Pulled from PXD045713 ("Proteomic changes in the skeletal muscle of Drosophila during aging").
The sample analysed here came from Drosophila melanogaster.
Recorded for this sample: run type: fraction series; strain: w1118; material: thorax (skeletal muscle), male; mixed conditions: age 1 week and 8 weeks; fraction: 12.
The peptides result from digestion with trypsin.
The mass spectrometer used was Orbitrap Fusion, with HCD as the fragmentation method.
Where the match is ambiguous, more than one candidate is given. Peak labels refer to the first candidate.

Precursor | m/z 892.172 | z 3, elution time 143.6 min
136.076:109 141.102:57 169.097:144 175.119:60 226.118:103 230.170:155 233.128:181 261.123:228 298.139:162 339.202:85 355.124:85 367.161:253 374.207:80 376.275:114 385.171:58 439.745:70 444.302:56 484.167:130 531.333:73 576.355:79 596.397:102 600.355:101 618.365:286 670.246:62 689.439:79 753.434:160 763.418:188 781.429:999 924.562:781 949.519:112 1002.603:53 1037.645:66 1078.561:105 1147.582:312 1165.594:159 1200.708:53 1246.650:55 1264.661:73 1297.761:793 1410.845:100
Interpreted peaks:
y(1) +R	175.12
y(8)	924.56
y(9) +I	1037.65
y(10) +Y	1200.71
y(11) +P	1297.76
y(12) +L	1410.85
b(2) +[TMT6plex]-TL	444.30
b(3) +S	531.33
b(4) +S	618.37
b(5) +Y	781.43
b(7) +PA	949.52
b(8) +E	1078.56
b(9) +S	1165.59
b(10) +V	1264.66
b(4)-H2O	600.36
b(5)-H2O	763.42
b(9)-H2O	1147.58
b(10)-H2O	1246.65
a(5)	753.43
int. PA-CO	141.10
int. PA	169.10
int. PQ	226.12
int. YP-CO	233.13
int. YP	261.12
int. PAE	298.14
int. IPQ	339.20
int. LPY	374.21
int. PAES	385.17
immonium Y	136.08
intact tag	230.17
Sequence: [TMT6plex]-TLSSYPAESVLPYIPQLVQALR
Estimated confidence: 99%
Formula: C121[13C]4H201N28[15N]O35; Calculated monoisotopic mass: 2673.4944 Da; Share of listed intensity explained: 85%; Bond coverage: 13 of 21; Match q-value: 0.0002; Protein match: Phosphatidylinositol 4-kinase alpha (Pi4KIIIalpha, Q9U1K8); Protein's organism: Drosophila melanogaster; Neutral mass: 2673.494 Da